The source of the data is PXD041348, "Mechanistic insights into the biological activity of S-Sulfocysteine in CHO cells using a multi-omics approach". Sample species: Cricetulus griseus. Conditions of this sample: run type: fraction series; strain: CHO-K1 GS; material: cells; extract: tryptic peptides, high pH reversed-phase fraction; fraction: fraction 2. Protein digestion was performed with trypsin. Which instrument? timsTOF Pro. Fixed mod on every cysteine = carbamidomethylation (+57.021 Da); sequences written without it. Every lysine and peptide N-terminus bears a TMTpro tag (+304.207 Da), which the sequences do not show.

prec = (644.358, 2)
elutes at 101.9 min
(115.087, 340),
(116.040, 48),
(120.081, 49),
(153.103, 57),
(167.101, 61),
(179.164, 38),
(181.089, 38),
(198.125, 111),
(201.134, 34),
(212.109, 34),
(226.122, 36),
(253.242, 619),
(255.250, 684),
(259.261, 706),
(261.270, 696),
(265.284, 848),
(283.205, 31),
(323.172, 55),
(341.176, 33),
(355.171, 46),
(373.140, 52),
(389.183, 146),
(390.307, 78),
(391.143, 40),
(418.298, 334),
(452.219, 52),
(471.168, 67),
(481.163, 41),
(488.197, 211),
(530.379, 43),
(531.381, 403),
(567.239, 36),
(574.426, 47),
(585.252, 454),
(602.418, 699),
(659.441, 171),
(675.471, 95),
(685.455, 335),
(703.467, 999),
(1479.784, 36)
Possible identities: {"ILATPPQED": 0.99}
Cleavages seen: 6 of 8; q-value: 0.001; From protein: Transketolase (Tkt, G3GUU5); Residues: 284-292
Identified fragments:
ion	m/z
internal-PPQ	323.172
a1	390.307
y3	391.143
b1	418.298
y4-NH3	471.168
y4	488.197
b2	531.381
y5-H2O	567.239
a3	574.426
y5	585.252
b3	602.418
a4	675.471
b4-H2O	685.455
b4	703.467